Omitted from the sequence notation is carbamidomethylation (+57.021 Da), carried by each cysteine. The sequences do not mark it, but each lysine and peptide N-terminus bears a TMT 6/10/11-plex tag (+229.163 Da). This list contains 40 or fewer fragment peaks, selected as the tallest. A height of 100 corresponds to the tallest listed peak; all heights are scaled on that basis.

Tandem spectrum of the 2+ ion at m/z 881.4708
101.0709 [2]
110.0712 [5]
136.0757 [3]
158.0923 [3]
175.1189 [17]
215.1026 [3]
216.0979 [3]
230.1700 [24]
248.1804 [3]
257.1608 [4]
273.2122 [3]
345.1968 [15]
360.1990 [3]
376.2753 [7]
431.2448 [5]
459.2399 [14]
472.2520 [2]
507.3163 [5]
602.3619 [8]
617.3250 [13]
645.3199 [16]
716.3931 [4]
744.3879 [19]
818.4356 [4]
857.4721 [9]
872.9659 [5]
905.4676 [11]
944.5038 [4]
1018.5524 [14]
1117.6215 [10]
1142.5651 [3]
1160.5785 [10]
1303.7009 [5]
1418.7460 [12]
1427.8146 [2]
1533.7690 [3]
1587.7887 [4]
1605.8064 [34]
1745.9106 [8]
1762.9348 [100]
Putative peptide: DNWVLSSEISQVR
Probability correct: 0.99
Next best: none in contention
Mods: only the fixed ones
Chemical formula: C74[13C]4H125N20[15N]O25
Monoisotopic mass: 1760.9260 Da
Mass error: +0.6 ppm
Matched intensity: 52%
Taxon: Homo sapiens
Precursor neutral mass: 1760.927 Da
Order not shown by the fragments: S7-E8, I9-V12
Labelled peaks: cleaved tag 230.17; b4 744.39; y1 175.12; b3 645.32; b1 345.20; y9 1018.55; b2 459.24; a3 617.33; y8 905.47; y10 1117.62; b8 1160.58; b5 857.47; y5 602.36; a2 431.24; y11 1303.70; b6 944.50; y2-NH3 257.16; a4 716.39; y7 818.44; y1-NH3 158.09; int SQ 216.10; b8-H2O 1142.57; y4-NH3 472.25; imm. Q 101.07

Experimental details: Sample origin: Homo sapiens. Sample details: material: esophageal biopsy; multiplexed: Barrett's esophagus, paired adjacent normal and non-Barrett's control biopsies. Cleaved with trypsin. Data acquired on Q Exactive HF-X. Charge deconvolution was applied to those fragments whose charge was readable.